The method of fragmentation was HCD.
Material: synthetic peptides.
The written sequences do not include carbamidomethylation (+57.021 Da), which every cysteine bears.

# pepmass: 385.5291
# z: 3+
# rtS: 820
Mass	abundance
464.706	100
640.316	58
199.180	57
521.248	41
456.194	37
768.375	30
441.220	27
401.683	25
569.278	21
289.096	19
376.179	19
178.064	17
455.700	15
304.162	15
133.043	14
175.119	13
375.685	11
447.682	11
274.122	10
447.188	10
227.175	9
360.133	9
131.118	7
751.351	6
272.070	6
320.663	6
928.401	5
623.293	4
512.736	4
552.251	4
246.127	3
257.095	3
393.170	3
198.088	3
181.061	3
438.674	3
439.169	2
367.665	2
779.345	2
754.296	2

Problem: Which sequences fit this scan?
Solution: LLCQAQHER
Assignment confidence: 99%

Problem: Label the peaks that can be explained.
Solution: 175.12 is y1, 304.16 is y2, 441.22 is y3, 569.28 is y4, 640.32 is y5, 320.66 is y5(2+), 768.38 is y6, 928.40 is y7, 464.71 is y7(2+), 521.25 is y8(2+), 227.18 is b2, 552.25 is y4-NH3, 623.29 is y5-NH3, 751.35 is y6-NH3, 375.69 is y6-H2O(2+), 376.18 is y6-NH3(2+), 455.70 is y7-H2O(2+), 456.19 is y7-NH3(2+), 512.74 is y8-NH3(2+), 199.18 is a2, 246.13 is int. LC-CO, 274.12 is int. LC, 289.10 is int. CQ, 360.13 is int. CQA, 133.04 is immonium C(cam)

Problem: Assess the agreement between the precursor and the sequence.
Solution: The m/z should be 385.5294 in theory, so the error is -0.7 ppm.

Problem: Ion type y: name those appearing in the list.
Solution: y1, y2, y3, y4, y5, y6, y7 and y8.

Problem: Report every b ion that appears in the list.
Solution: b2.

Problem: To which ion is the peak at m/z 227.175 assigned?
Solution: For m/z 227.175, the assignment is b2: the first 2 residues (LL), charge 1+.